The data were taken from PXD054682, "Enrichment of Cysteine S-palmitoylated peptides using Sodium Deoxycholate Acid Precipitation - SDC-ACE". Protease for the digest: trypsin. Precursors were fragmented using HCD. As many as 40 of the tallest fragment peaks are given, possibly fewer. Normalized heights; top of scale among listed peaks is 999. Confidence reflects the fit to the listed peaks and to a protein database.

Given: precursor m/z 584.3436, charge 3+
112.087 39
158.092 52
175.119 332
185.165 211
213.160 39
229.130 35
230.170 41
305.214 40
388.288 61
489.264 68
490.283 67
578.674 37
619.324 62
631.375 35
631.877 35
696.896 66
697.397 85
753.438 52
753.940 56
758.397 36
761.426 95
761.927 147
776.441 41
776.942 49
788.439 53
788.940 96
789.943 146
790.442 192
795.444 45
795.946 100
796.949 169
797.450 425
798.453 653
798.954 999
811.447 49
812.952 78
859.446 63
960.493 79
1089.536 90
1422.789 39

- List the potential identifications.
  VIK(tmtpro)ETTREMIAR, almost certain

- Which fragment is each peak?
  175.12	y1
490.28	y4
619.32	y5
489.26	y8^2+
213.16	b2
631.38	b8^2+
696.90	b9^2+
753.44	b10^2+
158.09	y1-NH3
229.13	y2-NH3
758.40	y6-NH3
859.45	y7-NH3
960.49	y8-NH3
1089.54	y9-NH3
761.43	y10-NH3^2+
185.17	a2
112.09	imm. R-NH3
305.21	intact tag
631.88	b8^2+ M+1
697.40	b9^2+ M+1
753.94	b10^2+ M+1
761.93	y10-NH3^2+ M+1

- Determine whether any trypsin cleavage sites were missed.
  Number missed: 2, directly after K3 and R7.

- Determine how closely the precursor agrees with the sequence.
  Error -0.3 ppm vs. calculated m/z 584.3438.

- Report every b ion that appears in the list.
  b2, b8, b9 and b10.